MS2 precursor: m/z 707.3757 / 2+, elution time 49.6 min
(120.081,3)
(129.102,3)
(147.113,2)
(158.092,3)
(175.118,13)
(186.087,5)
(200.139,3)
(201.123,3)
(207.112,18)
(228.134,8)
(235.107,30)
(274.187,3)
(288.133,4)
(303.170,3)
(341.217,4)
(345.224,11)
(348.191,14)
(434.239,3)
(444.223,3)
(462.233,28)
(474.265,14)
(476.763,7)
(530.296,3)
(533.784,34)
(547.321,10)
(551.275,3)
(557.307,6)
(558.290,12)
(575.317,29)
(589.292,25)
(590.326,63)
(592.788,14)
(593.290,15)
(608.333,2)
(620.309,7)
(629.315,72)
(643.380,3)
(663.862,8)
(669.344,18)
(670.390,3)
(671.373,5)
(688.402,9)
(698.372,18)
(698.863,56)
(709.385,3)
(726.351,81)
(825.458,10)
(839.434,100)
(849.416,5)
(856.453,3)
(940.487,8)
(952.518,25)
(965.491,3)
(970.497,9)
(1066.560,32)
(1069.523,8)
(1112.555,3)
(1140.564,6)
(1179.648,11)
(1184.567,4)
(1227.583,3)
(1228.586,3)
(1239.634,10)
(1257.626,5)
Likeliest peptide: SFLNILHDEAVR (prob. 99%)
Formula: C63H100N18O19
Monoisotopic mass: 1412.7412 Da
Order taken from the database: none
Peak assignments: 120.081 [imm F]; 158.092 [y1-NH3]; 175.118 [y1]; 200.139 [LN-CO internal]; 207.112 [a2]; 228.134 [LN internal]; 235.107 [b2]; 274.187 [y2]; 341.217 [LNI internal]; 345.224 [y3]; 348.191 [b3]; 434.239 [a4]; 444.223 [b4-H2O]; 462.233 [b4]; 474.265 [y4]; 476.763 [y8 2+]; 533.784 [y9 2+]; 547.321 [a5]; 557.307 [b5-H2O]; 558.290 [b5-NH3]; 575.317 [b5]; 589.292 [y5]; 590.326 [y10 2+]; 663.862 [y11 2+]; 670.390 [b6-H2O]; 671.373 [b6-NH3]; 688.402 [b6]; 698.372 [parent-H2O 2+]; 698.863 [parent-NH3 2+]; 726.351 [y6]; 825.458 [b7]; 839.434 [y7]; 940.487 [b8]; 952.518 [y8]; 1066.560 [y9]; 1069.523 [b9]; 1140.564 [b10]; 1179.648 [y10]; 1239.634 [b11]

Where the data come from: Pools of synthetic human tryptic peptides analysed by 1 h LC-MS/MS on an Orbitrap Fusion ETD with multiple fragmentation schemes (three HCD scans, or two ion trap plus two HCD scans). Sample details: run type: standard. Fragmentation: HCD. Material: synthetic peptides.